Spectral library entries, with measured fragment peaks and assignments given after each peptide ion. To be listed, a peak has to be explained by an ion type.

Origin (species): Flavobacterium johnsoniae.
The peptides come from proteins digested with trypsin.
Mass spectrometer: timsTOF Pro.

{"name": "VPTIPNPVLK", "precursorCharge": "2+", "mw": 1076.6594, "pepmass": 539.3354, "mz_array": [260.193,298.178,312.191,390.757,393.247,408.227,411.267,456.316,490.305,521.306,570.361,622.358,667.413,780.498,881.547,978.598,1077.666], "intensity_array": [4,9,3,2,4,2,4,18,9,2,8,8,98,11,32,100,56], "ion": ["y2","b3","int(PTI)","y7^2","b4-H2O","int(PNPV)","b4","y4","b5-H2O","int(PNPVL)","y5","b6","y6","y7","y8","y9","precursor"]}
Confidence: 99%

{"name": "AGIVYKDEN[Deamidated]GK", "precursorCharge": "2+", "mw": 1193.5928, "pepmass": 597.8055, "mz_array": [301.151,313.226,319.164,341.215,427.697,430.195,448.212,563.233,588.800,691.321,747.407,836.394,854.390,876.449,953.457,991.464,1066.540,1123.554,1194.598], "intensity_array": [3,3,6,2,2,5,5,6,3,26,1,4,21,6,16,3,2,19,100], "ion": ["y3-H2O","a4","y3","b4","y7^2","y4-H2O","y4","y5","precursor-H2O^2","y6","b7","y7-H2O","y7","b8","y8","b9","y9","y10","precursor"]}
Confidence: 98%